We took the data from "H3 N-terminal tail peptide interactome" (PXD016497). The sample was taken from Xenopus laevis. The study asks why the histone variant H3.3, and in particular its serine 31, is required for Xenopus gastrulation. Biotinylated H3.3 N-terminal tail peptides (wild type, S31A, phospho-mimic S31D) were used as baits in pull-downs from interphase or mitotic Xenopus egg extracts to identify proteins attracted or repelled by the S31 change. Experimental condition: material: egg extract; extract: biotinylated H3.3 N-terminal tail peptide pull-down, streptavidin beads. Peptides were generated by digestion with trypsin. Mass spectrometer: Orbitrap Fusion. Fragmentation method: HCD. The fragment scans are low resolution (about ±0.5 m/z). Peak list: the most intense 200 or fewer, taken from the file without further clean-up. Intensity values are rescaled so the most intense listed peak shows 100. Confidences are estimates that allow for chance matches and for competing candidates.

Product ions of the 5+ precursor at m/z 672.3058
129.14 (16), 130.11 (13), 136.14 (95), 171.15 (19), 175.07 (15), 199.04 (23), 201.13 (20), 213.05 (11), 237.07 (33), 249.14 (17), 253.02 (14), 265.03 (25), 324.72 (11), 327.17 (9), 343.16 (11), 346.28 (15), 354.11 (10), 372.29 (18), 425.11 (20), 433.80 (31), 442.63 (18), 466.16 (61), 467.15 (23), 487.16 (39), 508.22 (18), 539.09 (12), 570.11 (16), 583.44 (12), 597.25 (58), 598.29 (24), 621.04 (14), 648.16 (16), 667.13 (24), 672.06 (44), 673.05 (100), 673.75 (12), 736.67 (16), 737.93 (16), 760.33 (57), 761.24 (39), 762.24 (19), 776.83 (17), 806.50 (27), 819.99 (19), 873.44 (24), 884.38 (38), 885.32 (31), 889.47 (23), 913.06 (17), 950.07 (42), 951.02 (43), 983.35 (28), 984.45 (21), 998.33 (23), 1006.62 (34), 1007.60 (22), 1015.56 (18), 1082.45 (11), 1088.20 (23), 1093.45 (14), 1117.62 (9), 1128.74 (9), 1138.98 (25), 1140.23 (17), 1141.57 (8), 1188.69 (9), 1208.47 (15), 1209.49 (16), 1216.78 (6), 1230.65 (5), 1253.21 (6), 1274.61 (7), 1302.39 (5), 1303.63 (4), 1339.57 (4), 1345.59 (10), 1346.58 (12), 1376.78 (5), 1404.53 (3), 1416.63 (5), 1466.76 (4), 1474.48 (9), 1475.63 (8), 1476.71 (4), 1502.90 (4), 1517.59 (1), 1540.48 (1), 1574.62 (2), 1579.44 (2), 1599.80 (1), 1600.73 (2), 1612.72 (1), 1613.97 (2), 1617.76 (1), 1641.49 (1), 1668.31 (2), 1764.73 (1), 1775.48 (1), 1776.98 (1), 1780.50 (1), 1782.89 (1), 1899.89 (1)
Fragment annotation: 175.07 (y1 +R), 466.16 (y4 +GSF), 597.25 (y5 +M), 760.33 (y6 +Y), 873.44 (y7 +L), 1093.45 (y9 +GY), 1208.47 (y10 +D), 1345.59 (y11 +H), 1474.48 (y12 +E), 737.93 (y12++), 806.50 (y13++ +H), 950.07 (y16++ +SEA), 1006.62 (y17++ +I), 1088.20 (y18++ +Y), 1138.98 (y19++ +T), 1302.39 (y22++ +EVV), 487.16 (b4), 884.38 (b8), 442.63 (b8++), 983.35 (b9 +V), 1082.45 (b10 +V), 1346.58 (b12 +TY), 354.11 (b3-H2O), 136.14 (Imm-Y), 467.15 (y4 13C), 598.29 (y5 13C), 984.45 (b9 13C), 1475.63 (y12 13C)
Peptide call: SFHDPNGEVVTYISEAHEHDGYLYMGSFR [firm]
Monoisotopic mass: 3356.4833 Da | Mass error: +2.8 ppm | Bond coverage: 18 of 28 | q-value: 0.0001 | Source protein: Adipocyte plasma membrane-associated protein (apmap.L, A0A1L8G7U4) | Protein positions: 377-405 | Organism: Xenopus laevis | Precursor neutral mass: 3356.493 Da | Residues whose order the peaks leave open: S1-D4, P5-G7, S14-A16, G21-Y22, G26-F28